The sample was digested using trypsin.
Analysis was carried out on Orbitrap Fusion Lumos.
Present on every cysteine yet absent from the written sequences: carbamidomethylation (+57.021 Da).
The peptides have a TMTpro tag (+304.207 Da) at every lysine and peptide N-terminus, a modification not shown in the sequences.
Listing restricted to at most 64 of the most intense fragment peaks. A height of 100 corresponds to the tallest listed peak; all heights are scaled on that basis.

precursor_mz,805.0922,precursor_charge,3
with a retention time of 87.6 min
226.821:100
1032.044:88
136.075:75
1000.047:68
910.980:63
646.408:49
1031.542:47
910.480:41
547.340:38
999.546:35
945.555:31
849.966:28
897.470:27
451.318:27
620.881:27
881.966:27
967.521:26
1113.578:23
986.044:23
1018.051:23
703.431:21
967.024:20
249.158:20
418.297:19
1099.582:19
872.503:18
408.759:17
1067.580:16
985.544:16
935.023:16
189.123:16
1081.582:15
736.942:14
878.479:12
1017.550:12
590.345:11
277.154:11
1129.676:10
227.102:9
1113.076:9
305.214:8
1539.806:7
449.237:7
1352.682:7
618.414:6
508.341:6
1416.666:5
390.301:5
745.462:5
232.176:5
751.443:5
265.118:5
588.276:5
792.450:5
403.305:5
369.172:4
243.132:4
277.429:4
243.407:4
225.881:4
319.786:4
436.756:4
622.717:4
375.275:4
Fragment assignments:
ion	m/z
b15 2+ M+1	1032.04
immonium Y	136.08
b13 2+ M+1	910.98
b3	646.41
b15 2+	1031.54
b13 2+	910.48
b2	547.34
b8 2+	620.88
b12 2+	881.97
b14 2+ M+1	967.52
b14 2+	967.02
b1	418.30
b5	872.50
y2	189.12
b16 2+	1113.08
whole tag	305.21
a3	618.41
a1	390.30
Peptide candidates:
  IEVPEVLRPYM[Oxidation]N[Deamidated]GLEYIG - 80%
  IEVPEVLRP[Oxidation]YMN[Deamidated]GLEYIG - 10%
The fragments leave the site open.
Measured neutral mass: 2412.255 Da